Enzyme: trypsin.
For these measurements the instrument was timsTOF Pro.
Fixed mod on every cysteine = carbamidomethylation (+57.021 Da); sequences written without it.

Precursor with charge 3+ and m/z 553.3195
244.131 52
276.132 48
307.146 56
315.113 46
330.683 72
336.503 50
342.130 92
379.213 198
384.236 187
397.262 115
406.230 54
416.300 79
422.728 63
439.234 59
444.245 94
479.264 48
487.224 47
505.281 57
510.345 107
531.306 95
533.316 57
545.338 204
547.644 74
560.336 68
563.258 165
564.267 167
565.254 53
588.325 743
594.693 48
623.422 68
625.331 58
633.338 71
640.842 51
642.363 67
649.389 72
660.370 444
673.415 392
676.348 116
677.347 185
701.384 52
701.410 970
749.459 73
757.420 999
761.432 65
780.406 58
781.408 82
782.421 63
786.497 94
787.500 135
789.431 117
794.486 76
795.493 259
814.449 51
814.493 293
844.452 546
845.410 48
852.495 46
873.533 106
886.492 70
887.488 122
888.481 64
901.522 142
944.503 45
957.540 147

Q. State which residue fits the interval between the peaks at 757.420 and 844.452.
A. The gap comes to 87.032. The residue that fits is serine (S), residue mass 87.032.

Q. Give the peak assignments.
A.
ion	m/z
y3	416.300
y4	545.338
y5	660.370
y5 2+	330.683
y6	757.420
y6 2+	379.213
y7	844.452
y7 2+	422.728
y8	957.540
y8 2+	479.264
b3	384.236
b4	531.306
b5	588.325
b6	701.410
b7	814.493
b8	901.522
y5-H2O	642.363
a6	673.415
a7	786.497
a8	873.533
p-NH3 3+	547.644
int(QF)	276.132
int(PDE)	342.130

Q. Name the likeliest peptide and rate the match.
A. RVQFGILSPDEIKR
Certainty: firm, 99%
Probable second peptide in the scan: CGPLIDLCR (2+, m/z 552.27): b3 315.113, y4 563.258, y5 676.348, y6 789.431